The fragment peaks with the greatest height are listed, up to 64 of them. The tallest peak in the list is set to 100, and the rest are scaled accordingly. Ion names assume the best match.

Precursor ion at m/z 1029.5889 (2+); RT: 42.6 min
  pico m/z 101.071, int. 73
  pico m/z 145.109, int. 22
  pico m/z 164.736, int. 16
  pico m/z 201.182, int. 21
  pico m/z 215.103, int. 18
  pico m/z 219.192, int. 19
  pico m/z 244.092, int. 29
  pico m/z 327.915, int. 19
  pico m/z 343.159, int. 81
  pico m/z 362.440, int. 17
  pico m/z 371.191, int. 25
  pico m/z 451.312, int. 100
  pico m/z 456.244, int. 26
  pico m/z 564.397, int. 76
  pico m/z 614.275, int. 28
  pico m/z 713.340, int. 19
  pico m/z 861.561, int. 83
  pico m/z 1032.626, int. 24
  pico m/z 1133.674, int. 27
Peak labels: 451.312 is y(1) +K[iTRAQ8plex] | 564.397 is y(2) +I | 861.561 is y(5) +PTV | 1032.626 is y(7) +GN | 1133.674 is y(8) +T | 215.103 is b(2) +VD | 343.159 is b(3) +Q | 456.244 is b(4) +I | 713.340 is b(6) +QE | 244.092 is DQ internal | 371.191 is IQE internal | 101.071 is Q immonium
Candidates, best first:
1. VDQIQEIVTGNPTVIK[iTRAQ8plex] (confident)
Modifications: an iTRAQ 8-plex tag on K16
Formula: C84[13C]7H156N23[15N]O29
Precursor mass error: -2.1 ppm
Intensity explained: 80%
Cleavages seen: 9 of 15
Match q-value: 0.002
Neutral mass: 2057.163 Da

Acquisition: Digestion enzyme: trypsin. Measurements were performed with Q Exactive as the instrument.